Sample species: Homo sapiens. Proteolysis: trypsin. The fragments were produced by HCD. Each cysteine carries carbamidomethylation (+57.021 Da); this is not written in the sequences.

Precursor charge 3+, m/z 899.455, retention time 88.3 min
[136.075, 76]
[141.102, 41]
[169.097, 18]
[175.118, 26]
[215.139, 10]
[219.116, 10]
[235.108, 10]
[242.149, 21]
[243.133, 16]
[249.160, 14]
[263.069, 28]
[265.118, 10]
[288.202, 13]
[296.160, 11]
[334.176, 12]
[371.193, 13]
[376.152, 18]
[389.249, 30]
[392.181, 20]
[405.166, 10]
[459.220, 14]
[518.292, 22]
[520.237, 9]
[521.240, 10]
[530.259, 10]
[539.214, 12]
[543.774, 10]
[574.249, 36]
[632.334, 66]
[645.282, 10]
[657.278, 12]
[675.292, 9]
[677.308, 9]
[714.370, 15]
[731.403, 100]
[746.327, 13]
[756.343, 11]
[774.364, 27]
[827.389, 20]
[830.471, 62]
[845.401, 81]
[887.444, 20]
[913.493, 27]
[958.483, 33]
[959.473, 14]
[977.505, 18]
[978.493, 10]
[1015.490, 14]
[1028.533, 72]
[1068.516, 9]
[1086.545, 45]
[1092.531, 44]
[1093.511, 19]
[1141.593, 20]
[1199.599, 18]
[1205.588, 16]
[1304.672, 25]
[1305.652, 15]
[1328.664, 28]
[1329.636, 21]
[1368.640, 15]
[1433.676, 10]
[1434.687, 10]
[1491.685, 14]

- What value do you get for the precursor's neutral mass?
  2695.343 Da. Working: subtract the proton mass 1.00728 from the m/z, then multiply by 3.

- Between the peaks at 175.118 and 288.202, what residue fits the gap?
  Measured gap 113.084 versus residue mass 113.084: a match to leucine or isoleucine (L/I).

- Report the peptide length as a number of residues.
  23 amino acid residues.

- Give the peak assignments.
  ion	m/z
y1 +R	175.118
y2 +L	288.202
y3 +T	389.249
y4 +E	518.292
y5 +N	632.334
y6 +V	731.403
y7 +V	830.471
y8 +M(ox)	977.505
y9 +D	1092.531
b2 +AP	169.097
b5 +PTY	530.259
b6 +D	645.282
b7 +T	746.327
b8 +V	845.401
b9 +L	958.483
b10 +Q	1086.545
b12 +LE	1328.664
y6-NH3	714.370
y9-CH4SO	1028.533
y11-CH4SO	1304.672
b8-H2O	827.389
a2	141.102
TL internal	215.139
LQ internal	242.149
LE internal	243.133
DM(ox) internal	263.069
TY internal	265.118
PPT internal	296.160
QLE internal	371.193
LDM(ox) internal	376.152
YLD internal	392.181
PPTY internal	459.220
YLDM(ox) internal	539.214
PPTYD internal	574.249
PPTYDT internal	675.292
PTYDTV internal	677.308
imm(Y)	136.075

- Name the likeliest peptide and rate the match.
  APPTYDTVLQLEYLDM(ox)VVNETLR
Match probability: 99%
Other candidates: none close

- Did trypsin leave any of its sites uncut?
  None were missed.

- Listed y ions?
  y1, y2, y3, y4, y5, y6, y7, y8 and y9.

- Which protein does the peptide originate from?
  Cytochrome P450 3A7 (CYP3A7, P24462), residues 343 to 365.